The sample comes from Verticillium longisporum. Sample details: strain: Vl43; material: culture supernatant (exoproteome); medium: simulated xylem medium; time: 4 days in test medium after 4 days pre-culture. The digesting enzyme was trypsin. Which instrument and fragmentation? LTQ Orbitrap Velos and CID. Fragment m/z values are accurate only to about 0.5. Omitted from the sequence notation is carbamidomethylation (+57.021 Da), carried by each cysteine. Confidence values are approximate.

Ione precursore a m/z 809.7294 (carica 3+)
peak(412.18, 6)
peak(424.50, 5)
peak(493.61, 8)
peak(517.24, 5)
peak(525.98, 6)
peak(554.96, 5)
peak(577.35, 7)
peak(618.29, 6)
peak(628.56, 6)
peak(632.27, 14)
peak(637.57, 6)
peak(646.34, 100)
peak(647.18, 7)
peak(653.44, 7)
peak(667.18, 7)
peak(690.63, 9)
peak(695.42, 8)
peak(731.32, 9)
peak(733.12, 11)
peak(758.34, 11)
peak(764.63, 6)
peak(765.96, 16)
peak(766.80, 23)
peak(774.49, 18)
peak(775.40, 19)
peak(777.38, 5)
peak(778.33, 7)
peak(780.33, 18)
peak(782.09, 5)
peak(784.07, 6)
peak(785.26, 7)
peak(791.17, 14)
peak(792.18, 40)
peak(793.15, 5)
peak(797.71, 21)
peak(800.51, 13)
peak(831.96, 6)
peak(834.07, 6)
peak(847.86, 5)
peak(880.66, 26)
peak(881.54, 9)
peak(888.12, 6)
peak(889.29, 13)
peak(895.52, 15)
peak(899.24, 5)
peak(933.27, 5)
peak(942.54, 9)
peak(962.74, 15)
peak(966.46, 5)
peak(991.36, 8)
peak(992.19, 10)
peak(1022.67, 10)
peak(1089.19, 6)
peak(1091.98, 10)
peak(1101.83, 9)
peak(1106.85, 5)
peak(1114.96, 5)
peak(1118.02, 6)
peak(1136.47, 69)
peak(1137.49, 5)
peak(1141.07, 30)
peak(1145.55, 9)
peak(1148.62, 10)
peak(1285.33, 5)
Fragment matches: 632.27 y6+; 733.12 y7+ +T; 646.34 y13++; 731.32 y15++ +GI; 766.80 y16++ +A; 667.18 b6+; 780.33 b7+ +L; 895.52 b8+ +D; 966.46 b9+ +A; 1136.47 b11+ +GI; 774.49 b16++; 847.86 b17++ +F; 962.74 b20++ +TGA; 1141.07 b23++ +DEI; 1022.67 y21-H2O++; 889.29 b18-H2O++; 1137.49 b11+ isotope
Assignment: SDYGPFLDAGIPSGGLFTGADEIK
Reliability: very likely, 90%
Other possibilities: none found
PTMs: none; Chemical formula: C110H163N25O37; Calculated mass: 2426.1642 Da; Explained intensity: 46%; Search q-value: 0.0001; Order taken from the database: S1-F6, G10-I11, P12-L16, G19-A20, D21-I23